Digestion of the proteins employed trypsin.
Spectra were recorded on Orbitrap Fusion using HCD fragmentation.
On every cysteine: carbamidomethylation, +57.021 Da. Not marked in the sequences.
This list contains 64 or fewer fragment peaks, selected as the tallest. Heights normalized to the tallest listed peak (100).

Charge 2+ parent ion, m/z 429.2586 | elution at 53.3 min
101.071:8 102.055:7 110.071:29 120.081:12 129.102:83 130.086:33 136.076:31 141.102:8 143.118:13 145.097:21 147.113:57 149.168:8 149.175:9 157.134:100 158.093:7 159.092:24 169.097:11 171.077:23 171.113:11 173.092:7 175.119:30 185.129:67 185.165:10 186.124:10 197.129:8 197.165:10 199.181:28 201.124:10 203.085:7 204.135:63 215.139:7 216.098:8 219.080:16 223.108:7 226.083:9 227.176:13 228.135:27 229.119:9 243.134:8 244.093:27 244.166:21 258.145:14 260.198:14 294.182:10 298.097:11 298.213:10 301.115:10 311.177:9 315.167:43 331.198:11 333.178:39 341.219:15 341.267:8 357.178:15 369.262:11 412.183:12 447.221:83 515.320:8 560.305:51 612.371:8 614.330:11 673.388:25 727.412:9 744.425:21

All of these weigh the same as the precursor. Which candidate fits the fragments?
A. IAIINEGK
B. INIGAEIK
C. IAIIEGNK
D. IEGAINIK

A, that is, IAIINEGK. Matching b and y ions: 9 for A, 5 for B, 7 for C and 5 for D.

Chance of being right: 0.99
Peak annotations:
Imm-E: 102.055
y1-H2O: 129.102
y1-NH3: 130.086
y1: 147.113
a2: 157.134
b2: 185.129
y2-H2O: 186.124
int II-CO: 199.181
y2: 204.135
int NE-CO: 216.098
int NE-H2O: 226.083
int II: 227.176
int IN: 228.135
int NE: 244.093
b3: 298.213
int NEG: 301.115
y3-H2O: 315.167
y3: 333.178
int IIN: 341.219
int INE: 357.178
y4: 447.221
y5: 560.305
y6: 673.388
y7: 744.425